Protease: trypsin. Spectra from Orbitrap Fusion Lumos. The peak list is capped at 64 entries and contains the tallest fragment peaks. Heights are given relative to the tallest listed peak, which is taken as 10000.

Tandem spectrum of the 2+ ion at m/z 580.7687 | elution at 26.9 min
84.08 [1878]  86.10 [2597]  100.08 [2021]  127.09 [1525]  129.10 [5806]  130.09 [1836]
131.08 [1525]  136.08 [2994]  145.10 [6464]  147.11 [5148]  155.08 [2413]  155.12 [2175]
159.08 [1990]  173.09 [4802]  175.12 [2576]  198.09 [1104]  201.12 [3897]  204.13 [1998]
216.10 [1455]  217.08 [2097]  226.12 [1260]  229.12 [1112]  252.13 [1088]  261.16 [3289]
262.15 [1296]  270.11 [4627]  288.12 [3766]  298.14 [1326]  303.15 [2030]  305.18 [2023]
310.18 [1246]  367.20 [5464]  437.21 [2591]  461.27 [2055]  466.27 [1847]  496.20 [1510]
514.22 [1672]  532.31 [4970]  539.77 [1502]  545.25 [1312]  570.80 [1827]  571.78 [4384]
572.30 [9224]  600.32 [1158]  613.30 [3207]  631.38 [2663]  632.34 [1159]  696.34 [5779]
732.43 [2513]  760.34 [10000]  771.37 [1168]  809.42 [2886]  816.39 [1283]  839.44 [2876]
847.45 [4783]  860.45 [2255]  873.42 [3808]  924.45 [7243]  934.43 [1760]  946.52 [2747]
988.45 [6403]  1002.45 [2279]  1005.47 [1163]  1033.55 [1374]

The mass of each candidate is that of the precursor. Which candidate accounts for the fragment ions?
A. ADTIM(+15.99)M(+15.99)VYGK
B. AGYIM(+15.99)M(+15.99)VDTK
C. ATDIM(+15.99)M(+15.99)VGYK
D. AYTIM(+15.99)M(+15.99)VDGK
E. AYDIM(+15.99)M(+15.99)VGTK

Candidate C. Matching b and y ions: 10 for A, 2 for B, 12 for C, 3 for D and 3 for E.

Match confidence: 99%
Ions assigned: 84.08: K-NH3 immonium, 86.10: L/I immonium, 129.10: y1-H2O, 130.09: y1-NH3, 136.08: Y immonium, 145.10: a2, 147.11: y1, 155.08: b2-H2O, 173.09: b2, 270.11: b3-H2O, 288.12: b3, 310.18: y2, 367.20: y3, 437.21: y7^2, 466.27: y4, 545.25: y9^2, 613.30: y5, 696.34: y6-CH4SO, 760.34: y6, 809.42: y7-CH4SO, 873.42: y7, 924.45: y8-CH4SO, 988.45: y8
Likely interfering peptide: QSVDTVASINK (2+, m/z 581.31): 216.10: b2, 261.16: y2, 461.27: y4, 532.31: y5, 631.38: y6, 732.43: y7, 847.45: y8, 946.52: y9, 1033.55: y10